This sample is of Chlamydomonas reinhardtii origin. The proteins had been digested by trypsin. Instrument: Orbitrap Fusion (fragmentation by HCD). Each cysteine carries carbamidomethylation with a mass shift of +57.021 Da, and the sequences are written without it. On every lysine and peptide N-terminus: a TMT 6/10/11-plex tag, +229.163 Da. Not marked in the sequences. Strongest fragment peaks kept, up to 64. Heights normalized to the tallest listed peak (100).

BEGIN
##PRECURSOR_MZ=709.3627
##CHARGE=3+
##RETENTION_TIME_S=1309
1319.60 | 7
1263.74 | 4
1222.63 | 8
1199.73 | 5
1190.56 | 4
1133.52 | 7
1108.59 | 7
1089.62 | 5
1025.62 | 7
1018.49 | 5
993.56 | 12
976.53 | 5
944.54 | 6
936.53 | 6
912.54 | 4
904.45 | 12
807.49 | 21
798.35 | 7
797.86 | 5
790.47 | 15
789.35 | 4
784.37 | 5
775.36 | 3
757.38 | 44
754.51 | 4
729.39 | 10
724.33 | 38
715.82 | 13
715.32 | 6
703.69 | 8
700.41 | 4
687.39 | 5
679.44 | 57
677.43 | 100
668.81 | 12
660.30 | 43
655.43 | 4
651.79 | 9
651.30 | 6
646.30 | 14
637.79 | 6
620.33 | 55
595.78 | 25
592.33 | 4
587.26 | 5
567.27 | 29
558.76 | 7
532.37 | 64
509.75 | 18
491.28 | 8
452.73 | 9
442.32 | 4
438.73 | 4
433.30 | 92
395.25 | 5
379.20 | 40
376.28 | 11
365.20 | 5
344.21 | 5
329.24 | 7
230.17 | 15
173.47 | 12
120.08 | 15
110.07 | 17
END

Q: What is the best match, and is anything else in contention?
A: NFEHFNDGEQFVGK [secure]

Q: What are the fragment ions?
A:
  110.07 immonium H
  120.08 immonium F
  230.17 intact tag
  344.21 b1
  376.28 y1
  379.20 b4^2+
  433.30 y2
  452.73 b5^2+
  491.28 b2
  509.75 b6^2+
  532.37 y3
  567.27 b7^2+
  587.26 b8-NH3^2+
  592.33 a3
  595.78 b8^2+
  620.33 b3
  651.30 b9-H2O^2+
  651.79 b9-NH3^2+
  660.30 b9^2+
  679.44 y4
  703.69 prec-NH3^3+
  715.32 b10-H2O^2+
  715.82 b10-NH3^2+
  724.33 b10^2+
  729.39 a4
  757.38 b4
  789.35 b11-NH3^2+
  790.47 y5-NH3
  797.86 b11^2+
  807.49 y5
  904.45 b5
  936.53 y6
  976.53 y7-NH3
  993.56 y7
  1018.49 b6
  1108.59 y8
  1133.52 b7
  1222.63 y9
  1319.60 b9

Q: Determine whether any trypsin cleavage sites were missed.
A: None were missed.

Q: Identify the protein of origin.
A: phosphoenolpyruvate carboxykinase (ATP) (CHLRE_02g141400v5, A8J0N7), residues 567 to 580.

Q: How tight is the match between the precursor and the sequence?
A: By calculation the m/z is 709.3618, which means an error of +1.3 ppm.

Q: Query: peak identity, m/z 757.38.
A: m/z: 757.38 | Ion: b4 | Description: the first 4 residues (NFEH), charge 1+